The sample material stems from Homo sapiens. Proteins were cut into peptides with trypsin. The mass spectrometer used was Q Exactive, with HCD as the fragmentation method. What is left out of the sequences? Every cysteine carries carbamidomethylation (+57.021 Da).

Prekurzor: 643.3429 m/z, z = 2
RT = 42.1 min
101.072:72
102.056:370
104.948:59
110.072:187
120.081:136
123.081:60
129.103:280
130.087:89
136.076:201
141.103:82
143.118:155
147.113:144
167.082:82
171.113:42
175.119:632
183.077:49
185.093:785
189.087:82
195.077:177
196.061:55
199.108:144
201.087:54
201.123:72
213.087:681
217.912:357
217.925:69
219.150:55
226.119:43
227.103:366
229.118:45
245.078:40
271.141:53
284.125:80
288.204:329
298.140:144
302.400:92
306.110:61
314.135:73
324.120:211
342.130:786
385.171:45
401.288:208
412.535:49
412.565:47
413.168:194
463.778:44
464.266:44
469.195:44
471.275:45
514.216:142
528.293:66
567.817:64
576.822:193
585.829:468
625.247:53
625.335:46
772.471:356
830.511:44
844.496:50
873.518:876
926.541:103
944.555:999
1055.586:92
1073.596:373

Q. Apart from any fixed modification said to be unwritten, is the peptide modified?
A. The answer is yes: a diglycine remnant of ubiquitin on K7.

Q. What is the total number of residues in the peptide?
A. 10 residues in total.

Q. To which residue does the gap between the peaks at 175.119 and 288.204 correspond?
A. The spacing comes out at 113.085. That corresponds to leucine or isoleucine (L/I), residue mass 113.084.

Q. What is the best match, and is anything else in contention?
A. DPEATEK[GG]LLR, 99%

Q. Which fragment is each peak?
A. 102.056 (imm. E) | 175.119 (y1) | 183.077 (int(EA-18)) | 185.093 (a2) | 195.077 (b2-18) | 199.108 (int(PE-28)) | 201.087 (int(EA)) | 213.087 (b2) | 227.103 (int(PE)) | 288.204 (y2) | 298.140 (int(PEA)) | 314.135 (a3) | 324.120 (b3-18) | 342.130 (b3) | 385.171 (a4) | 401.288 (y3) | 413.168 (b4) | 463.778 (y7-18^2) | 464.266 (y7-17^2) | 514.216 (b5) | 528.293 (y8-18^2) | 576.822 (y9-18^2) | 585.829 (y9^2) | 625.247 (b6-18) | 772.471 (y5) | 873.518 (y6) | 926.541 (y7-18) | 944.555 (y7) | 1055.586 (y8-18) | 1073.596 (y8)

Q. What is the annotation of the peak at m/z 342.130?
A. The signal at m/z 342.130 corresponds to b3, namely the first 3 residues (DPE), charge 1+.